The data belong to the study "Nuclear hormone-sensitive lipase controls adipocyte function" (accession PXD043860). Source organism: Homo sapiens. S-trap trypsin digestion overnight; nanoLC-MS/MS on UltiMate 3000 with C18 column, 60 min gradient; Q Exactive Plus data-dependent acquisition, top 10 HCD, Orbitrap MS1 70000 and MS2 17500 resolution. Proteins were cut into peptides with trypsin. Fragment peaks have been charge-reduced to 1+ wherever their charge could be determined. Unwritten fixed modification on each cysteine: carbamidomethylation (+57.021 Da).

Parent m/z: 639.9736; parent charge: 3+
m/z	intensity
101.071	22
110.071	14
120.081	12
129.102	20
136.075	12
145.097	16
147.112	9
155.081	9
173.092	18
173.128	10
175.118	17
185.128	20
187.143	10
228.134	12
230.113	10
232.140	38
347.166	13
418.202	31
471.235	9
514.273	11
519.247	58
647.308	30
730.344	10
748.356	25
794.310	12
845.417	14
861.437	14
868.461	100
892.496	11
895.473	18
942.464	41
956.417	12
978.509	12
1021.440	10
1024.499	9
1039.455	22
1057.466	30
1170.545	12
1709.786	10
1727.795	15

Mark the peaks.
101.071 (imm. Q), 110.071 (imm. H), 120.081 (imm. F), 145.097 (a2), 155.081 (b2-H2O), 173.092 (b2), 175.118 (y1), 230.113 (internal TQ), 232.140 (y2), 347.166 (y3), 418.202 (y4), 519.247 (y5), 647.308 (y6), 730.344 (y7-H2O), 748.356 (y7), 861.437 (y8), 956.417 (b8), 1039.455 (b9-H2O), 1057.466 (b9), 1170.545 (b10), 1727.795 (y15-H2O)

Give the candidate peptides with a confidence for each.
ATQQQHDFTLTQTADGR
How sure: 0.99
Alternative assignments: nothing close

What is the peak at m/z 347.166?
At m/z 347.166: y3, corresponding to the last 3 residues (DGR), charge 1+.

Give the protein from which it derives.
DNA-dependent protein kinase catalytic subunit (PRKDC, P78527), residues 2637 to 2653.